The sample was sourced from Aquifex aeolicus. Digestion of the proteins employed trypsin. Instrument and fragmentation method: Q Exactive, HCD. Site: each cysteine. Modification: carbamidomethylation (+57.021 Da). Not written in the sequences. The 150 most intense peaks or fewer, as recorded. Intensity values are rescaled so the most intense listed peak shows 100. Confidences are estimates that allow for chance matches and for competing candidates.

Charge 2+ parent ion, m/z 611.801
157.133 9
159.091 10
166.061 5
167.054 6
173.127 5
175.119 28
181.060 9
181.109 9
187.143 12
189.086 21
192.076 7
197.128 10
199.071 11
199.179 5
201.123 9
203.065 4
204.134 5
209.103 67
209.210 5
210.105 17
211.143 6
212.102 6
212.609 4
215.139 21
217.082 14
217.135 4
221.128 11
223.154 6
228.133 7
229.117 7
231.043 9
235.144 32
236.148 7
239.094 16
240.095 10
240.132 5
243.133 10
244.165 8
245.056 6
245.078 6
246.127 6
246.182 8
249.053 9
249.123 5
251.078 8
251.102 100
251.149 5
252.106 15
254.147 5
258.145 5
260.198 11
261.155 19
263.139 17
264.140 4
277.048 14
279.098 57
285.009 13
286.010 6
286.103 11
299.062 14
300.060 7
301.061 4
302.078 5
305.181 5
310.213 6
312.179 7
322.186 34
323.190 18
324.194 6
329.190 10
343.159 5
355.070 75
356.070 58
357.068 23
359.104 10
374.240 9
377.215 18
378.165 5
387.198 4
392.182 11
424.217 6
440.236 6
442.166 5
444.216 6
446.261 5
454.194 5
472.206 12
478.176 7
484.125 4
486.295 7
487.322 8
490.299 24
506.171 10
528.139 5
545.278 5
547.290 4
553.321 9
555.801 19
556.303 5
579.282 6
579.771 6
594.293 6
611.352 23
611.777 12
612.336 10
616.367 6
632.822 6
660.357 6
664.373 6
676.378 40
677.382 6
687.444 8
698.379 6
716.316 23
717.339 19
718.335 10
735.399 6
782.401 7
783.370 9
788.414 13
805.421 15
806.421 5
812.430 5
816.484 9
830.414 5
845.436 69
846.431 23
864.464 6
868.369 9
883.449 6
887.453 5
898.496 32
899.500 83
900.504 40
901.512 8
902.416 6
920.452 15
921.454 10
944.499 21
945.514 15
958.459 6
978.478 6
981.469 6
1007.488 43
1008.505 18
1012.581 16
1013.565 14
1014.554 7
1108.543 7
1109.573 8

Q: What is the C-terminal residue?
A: Lysine (K)

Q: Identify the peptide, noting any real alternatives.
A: {"DYVGGDELINK": "confident, 99%"}

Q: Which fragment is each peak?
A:
| m/z | ion |
|---|---|
| 251.102 | a2 |
| 845.436 | y8 |
| 279.098 | b2 |
| 944.499 | y9 |
| 261.155 | y2 |
| 252.106 | a2 iso1 |
| 788.414 | y7 |
| 374.240 | y3 |
| 487.322 | y4 |
| 616.367 | y5 |
| 378.165 | b3 |
| 545.278 | y10-H2O++ |